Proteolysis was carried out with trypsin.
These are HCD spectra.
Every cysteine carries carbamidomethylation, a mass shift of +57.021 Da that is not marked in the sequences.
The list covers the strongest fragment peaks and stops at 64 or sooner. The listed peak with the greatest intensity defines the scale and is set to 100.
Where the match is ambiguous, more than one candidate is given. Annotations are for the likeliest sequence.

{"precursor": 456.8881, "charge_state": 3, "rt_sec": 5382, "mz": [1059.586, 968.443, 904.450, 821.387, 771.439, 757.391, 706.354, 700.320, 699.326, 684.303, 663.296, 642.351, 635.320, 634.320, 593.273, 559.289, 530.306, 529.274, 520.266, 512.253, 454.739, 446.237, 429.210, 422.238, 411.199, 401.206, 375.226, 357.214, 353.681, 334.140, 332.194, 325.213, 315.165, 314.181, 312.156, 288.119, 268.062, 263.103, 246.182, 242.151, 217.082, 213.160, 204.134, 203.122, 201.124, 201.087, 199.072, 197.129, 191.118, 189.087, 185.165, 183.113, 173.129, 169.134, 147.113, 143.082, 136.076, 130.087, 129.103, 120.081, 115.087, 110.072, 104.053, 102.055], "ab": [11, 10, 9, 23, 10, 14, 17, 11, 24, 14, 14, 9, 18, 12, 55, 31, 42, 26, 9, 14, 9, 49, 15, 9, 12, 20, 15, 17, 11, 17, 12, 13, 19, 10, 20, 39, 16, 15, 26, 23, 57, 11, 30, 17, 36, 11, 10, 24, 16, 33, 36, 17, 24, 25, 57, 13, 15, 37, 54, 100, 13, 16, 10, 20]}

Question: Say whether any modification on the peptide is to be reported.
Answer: Yes, it has oxidation on M8.

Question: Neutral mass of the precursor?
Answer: In daltons, 1367.642, from (m/z − 1.00728) × 3.

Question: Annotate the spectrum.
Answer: {"y1": 147.11, "y2": 204.13, "y3": 332.19, "y4": 446.24, "y5": 593.27, "y6": 706.35, "y6^2": 353.68, "y7": 821.39, "y7^2": 411.20, "y8": 968.44, "b2": 201.12, "b4": 401.21, "b6": 663.30, "y1-18": 129.10, "y1-17": 130.09, "y3-18": 314.18, "y3-17": 315.17, "y4-17": 429.21, "y5-64": 529.27, "y7-64": 757.39, "y8-64": 904.45, "b2-18": 183.11, "b3-18": 312.16, "a2": 173.13, "internal SE-28": 189.09, "internal SE-18": 199.07, "internal EA": 201.09, "internal SE": 217.08, "internal FD": 263.10, "internal SEA": 288.12, "internal AFD": 334.14, "immonium E": 102.06, "immonium M": 104.05, "immonium F": 120.08}

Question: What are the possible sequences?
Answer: ISEAFDLM(+15.99)NQGK
Confidence: 99%

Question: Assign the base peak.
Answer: m/z 120.081: immonium F, the immonium ion of phenylalanine.

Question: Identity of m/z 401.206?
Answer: Peak m/z 401.206 -> b4: the first 4 residues (ISEA), charge 1+.

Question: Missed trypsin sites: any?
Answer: There are none.